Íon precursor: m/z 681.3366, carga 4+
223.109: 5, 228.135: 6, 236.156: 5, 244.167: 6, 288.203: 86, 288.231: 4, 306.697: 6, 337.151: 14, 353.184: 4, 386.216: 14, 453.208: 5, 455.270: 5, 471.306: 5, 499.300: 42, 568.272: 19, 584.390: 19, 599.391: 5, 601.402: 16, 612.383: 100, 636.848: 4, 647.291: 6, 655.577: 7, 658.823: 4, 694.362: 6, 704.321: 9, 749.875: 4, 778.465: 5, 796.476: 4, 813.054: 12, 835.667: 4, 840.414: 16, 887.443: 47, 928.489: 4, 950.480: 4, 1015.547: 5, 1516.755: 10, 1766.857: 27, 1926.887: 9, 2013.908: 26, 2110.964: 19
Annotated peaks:
* 288.203 = y2 +LR
* 887.443 = y7
* 1015.547 = y8 +K
* 636.848 = y10++ +KE
* 694.362 = y11++ +D
* 1516.755 = y12 +E
* 840.414 = y13++ +Y
* 1766.857 = y14 +S
* 1926.887 = y15 +C[Carbamidomethyl]
* 2013.908 = y16 +S
* 2110.964 = y17 +P
* 704.321 = y17+++
* 386.216 = b3 +RQT
* 499.300 = b4 +I
* 612.383 = b5 +L
* 306.697 = b5++
* 796.476 = b7 +PS
* 749.875 = y12-H2O++
* 778.465 = b7-H2O
* 471.306 = a4
* 584.390 = a5
Peptide matches:
1. RQTILPSC[Carbamidomethyl]SYEDKEKPNC[Carbamidomethyl]LDLR - near certain, 99%
Mods: carbamidomethylation on C8 and carbamidomethylation on C18 | Error: -1.5 ppm | Bond coverage: 13 of 21 | From protein: GDNF family receptor alpha-2 (GFRA2, O00451) | Precursor neutral mass: 2721.317 Da | Stretches of unproven order: R1-T3, K13-E14, P16-D20, L21-R22

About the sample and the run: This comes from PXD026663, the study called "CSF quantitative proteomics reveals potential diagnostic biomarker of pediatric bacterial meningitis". The sample material stems from Homo sapiens. Sample details: material: cerebrospinal fluid. Digest: trypsin. Instrument | Q Exactive. Fragment m/z values are singly charged equivalents where a charge could be assigned, and as recorded otherwise.